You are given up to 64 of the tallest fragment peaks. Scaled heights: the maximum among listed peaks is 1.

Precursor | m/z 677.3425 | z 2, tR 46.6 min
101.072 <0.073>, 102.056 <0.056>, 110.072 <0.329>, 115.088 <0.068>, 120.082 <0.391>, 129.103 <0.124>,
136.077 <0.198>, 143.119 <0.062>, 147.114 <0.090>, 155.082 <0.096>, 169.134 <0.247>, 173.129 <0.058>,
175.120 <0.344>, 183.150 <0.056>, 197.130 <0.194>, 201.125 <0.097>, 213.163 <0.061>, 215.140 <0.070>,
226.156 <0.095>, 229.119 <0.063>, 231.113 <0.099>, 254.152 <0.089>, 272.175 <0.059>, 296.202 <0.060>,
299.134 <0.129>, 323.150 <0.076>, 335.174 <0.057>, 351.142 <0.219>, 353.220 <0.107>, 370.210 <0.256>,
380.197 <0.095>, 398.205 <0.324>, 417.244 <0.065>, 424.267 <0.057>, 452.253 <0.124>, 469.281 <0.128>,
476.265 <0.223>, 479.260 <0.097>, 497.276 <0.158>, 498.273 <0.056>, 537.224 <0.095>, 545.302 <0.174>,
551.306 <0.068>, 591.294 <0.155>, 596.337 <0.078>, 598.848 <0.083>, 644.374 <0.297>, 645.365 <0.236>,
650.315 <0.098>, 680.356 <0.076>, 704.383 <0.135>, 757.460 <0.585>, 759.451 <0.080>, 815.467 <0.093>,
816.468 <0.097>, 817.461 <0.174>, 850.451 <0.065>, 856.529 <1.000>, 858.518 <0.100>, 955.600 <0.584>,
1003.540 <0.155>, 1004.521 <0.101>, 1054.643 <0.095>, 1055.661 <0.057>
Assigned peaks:
y1+: 175.120
y2+: 272.175
y4+: 476.265
y5+: 591.294
y6+: 704.383
y7+: 817.461
y8+: 1003.540
b3+: 351.142
b4+: 537.224
b5+: 650.315
a3+: 323.150
immonium Q: 101.072
immonium H: 110.072
immonium F: 120.082
Peptide matches: {"[Formyl]-GQHWLLDGFPR": "fair"}

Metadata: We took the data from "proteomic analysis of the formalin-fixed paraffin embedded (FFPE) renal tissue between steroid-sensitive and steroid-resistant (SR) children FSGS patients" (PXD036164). Material from Homo sapiens was analysed. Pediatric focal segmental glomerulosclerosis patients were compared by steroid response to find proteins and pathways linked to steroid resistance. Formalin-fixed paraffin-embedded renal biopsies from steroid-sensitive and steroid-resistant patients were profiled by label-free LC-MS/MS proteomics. Protease used: trypsin. Mass spectrometer: Q Exactive HF. Fragmentation method: HCD.